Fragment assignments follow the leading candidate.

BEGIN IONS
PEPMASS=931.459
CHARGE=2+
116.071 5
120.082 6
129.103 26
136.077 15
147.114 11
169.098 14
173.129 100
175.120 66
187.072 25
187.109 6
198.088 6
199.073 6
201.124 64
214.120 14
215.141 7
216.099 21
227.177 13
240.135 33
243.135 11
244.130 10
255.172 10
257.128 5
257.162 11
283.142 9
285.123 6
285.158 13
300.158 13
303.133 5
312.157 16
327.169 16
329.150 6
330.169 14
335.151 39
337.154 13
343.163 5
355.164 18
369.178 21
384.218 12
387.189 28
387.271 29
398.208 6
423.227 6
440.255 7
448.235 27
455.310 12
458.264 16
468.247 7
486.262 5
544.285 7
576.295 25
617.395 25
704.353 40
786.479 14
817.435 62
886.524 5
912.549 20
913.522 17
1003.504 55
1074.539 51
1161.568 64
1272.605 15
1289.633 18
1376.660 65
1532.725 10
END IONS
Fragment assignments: VS-H2O internal (169.098); a2 (173.129); y1 (175.120); EG internal (187.072); VS internal (187.109); SQ-H2O internal (198.088); b2 (201.124); LE-CO internal (215.141); SQ internal (216.099); LE internal (243.135); GVS internal (244.130); SQS-H2O internal (285.123); LEG internal (300.158); SQS internal (303.133); b3-H2O (312.157); b3 (330.169); y2 (335.151); b4-H2O (369.178); b4 (387.189); y3 (448.235); a5 (458.264); b5-H2O (468.247); b5 (486.262); y4 (576.295); y5 (704.353); y6 (817.435); y8 (1003.504); y9 (1074.539); y10 (1161.568); y11-NH3 (1272.605); y11 (1289.633); y12 (1376.660)
Candidates, best first:
1. SLEGVSQSAADIQQIC[Carbamidomethyl]R | 0.99
Elemental formula: C75H128N24O29S; Calculated monoisotopic mass: 1860.9000 Da; Share of listed intensity explained: 69%; Species: Neurospora crassa; Observed mass: 1860.903 Da; Peptide ends: one end was not made by the enzyme; Stretches of unproven order: S1-L2, A10-D11

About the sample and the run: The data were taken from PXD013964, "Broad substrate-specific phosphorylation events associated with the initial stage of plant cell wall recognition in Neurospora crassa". Sample origin: Neurospora crassa. Sample conditions: strain: FGSC 2489; genotype: wild type; medium: Vogel's salts, pre-grown on 2% sucrose; treatment: D-xylose; dose: 2 mM; time: 2 minute. Cleavage enzyme: trypsin. MS/MS acquired on Q Exactive.